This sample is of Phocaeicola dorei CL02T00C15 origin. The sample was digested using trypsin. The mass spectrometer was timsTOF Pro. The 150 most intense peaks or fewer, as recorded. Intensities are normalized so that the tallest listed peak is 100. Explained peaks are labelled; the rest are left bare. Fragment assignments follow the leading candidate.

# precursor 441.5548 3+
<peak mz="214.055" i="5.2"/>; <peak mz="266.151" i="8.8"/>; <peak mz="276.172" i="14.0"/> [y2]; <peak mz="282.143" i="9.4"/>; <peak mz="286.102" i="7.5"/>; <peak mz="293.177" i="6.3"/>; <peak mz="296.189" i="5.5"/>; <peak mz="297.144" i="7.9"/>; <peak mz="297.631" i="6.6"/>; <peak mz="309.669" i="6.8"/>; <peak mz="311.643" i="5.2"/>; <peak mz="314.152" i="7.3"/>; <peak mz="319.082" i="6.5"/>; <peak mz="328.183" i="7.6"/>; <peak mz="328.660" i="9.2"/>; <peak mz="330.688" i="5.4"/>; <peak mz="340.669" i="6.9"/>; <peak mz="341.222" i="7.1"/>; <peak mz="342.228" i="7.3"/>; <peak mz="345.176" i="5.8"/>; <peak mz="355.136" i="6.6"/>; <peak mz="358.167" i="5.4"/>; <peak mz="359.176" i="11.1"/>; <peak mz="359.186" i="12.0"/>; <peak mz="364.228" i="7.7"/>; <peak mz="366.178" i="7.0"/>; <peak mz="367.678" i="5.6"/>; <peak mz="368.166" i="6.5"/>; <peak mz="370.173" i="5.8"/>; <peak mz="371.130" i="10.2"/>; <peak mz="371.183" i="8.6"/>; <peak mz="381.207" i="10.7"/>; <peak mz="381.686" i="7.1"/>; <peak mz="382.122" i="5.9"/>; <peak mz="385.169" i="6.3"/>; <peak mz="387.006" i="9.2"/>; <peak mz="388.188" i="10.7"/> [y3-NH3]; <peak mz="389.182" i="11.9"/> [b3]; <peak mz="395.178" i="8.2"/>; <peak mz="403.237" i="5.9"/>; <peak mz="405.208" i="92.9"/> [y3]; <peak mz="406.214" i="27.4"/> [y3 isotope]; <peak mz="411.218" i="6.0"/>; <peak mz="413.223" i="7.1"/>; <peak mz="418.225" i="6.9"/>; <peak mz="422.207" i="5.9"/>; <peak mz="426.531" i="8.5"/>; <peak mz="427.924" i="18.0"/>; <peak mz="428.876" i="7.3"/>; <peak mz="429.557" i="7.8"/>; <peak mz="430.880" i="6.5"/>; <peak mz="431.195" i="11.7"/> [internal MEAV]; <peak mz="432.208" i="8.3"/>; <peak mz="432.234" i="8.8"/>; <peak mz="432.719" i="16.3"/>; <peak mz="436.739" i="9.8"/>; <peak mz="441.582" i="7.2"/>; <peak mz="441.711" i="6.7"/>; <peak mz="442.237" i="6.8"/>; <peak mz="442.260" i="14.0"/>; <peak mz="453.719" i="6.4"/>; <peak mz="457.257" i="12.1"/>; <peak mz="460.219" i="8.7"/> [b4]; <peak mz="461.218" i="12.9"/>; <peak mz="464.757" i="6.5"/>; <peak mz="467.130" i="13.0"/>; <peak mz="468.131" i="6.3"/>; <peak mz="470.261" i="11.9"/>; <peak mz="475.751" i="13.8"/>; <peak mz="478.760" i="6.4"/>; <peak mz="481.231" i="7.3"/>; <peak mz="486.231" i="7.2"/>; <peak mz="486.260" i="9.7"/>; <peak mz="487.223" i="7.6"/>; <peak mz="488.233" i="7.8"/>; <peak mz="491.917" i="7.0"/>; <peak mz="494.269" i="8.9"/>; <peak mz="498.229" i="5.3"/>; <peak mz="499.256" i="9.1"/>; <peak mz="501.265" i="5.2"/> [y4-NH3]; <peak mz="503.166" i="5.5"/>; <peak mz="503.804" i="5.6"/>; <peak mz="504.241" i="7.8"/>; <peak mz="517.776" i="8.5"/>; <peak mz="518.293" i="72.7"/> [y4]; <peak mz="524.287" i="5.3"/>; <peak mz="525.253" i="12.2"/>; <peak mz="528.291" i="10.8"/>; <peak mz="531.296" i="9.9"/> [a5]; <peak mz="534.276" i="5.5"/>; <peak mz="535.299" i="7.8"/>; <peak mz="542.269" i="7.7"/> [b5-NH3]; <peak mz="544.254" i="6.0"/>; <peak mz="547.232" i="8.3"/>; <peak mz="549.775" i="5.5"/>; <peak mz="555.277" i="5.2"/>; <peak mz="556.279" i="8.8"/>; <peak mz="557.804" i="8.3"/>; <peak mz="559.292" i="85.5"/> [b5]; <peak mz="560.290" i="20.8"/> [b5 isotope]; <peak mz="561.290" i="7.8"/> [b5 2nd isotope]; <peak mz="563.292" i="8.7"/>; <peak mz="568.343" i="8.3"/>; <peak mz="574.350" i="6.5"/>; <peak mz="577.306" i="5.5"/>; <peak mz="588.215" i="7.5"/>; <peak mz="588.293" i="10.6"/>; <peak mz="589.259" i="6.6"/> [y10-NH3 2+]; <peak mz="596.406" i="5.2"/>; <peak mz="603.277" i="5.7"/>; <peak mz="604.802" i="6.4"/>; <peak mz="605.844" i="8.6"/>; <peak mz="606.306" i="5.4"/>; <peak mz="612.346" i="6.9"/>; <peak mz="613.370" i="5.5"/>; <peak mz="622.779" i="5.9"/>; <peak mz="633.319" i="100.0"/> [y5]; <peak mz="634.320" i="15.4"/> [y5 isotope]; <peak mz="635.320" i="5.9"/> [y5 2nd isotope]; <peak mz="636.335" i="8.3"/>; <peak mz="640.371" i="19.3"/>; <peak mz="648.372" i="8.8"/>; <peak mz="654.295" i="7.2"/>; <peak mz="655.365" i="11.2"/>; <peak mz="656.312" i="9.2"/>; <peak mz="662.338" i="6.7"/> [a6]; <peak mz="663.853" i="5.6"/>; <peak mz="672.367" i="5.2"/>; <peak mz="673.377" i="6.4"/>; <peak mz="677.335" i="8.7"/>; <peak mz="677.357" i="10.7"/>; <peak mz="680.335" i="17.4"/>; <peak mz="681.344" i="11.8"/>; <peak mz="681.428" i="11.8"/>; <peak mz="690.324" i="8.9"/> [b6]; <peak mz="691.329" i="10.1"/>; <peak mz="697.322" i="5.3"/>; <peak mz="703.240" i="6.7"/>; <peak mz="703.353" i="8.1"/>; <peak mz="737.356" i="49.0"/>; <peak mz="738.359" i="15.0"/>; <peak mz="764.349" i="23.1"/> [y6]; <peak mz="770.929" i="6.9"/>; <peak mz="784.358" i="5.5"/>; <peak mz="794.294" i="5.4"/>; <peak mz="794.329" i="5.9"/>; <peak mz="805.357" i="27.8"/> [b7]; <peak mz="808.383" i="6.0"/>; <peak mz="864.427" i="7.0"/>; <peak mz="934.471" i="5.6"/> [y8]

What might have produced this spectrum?
KMEAVMDIETR
Match probability: 0.99

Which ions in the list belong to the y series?
y2, y3, y4, y5, y6 and y8.

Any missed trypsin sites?
Missed after K1; count 1.

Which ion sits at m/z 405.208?
Peak at m/z 405.208, assigned y3: the last 3 residues (ETR), charge 1+.